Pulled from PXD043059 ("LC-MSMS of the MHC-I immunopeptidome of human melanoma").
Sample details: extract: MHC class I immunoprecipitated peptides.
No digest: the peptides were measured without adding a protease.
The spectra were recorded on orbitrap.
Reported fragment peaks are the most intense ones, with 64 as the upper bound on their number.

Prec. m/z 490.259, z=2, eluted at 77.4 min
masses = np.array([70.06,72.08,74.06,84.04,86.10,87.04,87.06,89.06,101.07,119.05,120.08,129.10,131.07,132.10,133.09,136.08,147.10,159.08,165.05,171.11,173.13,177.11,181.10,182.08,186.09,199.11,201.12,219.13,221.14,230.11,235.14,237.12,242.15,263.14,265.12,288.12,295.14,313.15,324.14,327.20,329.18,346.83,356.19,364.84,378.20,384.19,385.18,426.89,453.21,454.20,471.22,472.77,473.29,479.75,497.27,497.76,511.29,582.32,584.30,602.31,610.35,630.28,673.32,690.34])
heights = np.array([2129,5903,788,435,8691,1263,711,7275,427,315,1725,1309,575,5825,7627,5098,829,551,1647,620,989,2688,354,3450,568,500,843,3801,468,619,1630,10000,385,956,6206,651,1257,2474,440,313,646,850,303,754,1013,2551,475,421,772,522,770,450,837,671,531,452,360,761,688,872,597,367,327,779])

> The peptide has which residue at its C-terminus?
Leucine or isoleucine (L/I).

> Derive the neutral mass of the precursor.
Neutral mass = 2 × (m/z − 1.00728) = 978.503 Da.

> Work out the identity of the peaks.
y1 at 132.10, y2 at 219.13, y6 at 602.31, b2 at 265.12, b3 at 378.20, b6 at 690.34, y2-H2O at 201.12, y6-H2O at 584.30, b6-NH3 at 673.32, a1 at 74.06, a2 at 237.12, int(AS) at 159.08, int(PT-CO) at 171.11, int(PT-H2O) at 181.10, int(NA) at 186.09, int(PT) at 199.11, int(PTN-H2O) at 295.14, int(PTN) at 313.15, int(PTNA) at 384.19, int(PTNAS) at 471.22, immonium P at 70.06, immonium L/I at 86.10, immonium N at 87.06, immonium Y at 136.08

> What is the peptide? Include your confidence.
* TYLPTNASL [0.99]